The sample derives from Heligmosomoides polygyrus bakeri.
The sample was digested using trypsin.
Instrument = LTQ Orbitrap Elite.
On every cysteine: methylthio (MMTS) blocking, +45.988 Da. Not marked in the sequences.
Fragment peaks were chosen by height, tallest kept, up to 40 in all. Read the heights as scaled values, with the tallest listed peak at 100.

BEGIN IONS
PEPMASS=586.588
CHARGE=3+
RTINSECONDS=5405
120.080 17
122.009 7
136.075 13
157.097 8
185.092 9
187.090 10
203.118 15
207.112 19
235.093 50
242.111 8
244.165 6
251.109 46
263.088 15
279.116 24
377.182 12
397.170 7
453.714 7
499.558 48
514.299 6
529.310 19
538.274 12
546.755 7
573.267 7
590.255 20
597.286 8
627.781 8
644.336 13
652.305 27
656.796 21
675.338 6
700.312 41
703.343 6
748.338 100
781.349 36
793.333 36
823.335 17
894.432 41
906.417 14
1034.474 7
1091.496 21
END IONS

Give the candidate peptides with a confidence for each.
ICPSGYGGALCDERPK
Estimated probability: 0.99

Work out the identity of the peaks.
y14^2 at 748.338 | a2 at 235.093 | y6 at 793.333 | y10 at 1091.496 | y4 at 529.310 | b2 at 263.088 | y7 at 906.417 | y5 at 644.336 | immonium Y at 136.075 | y11^2 at 627.781 | y9 at 1034.474 | y6^2 at 397.170 | y7^2 at 453.714 | y2 at 244.165

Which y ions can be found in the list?
y2, y4, y5, y6, y7, y9, y10, y11 and y14.

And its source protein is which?
Metalloendopeptidase (HPBE_LOCUS16642, A0A183G4Z8), residues 777 to 792.

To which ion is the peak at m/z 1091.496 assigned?
Peak m/z 1091.496 -> y10: the last 10 residues (GGALCDERPK), charge 1+.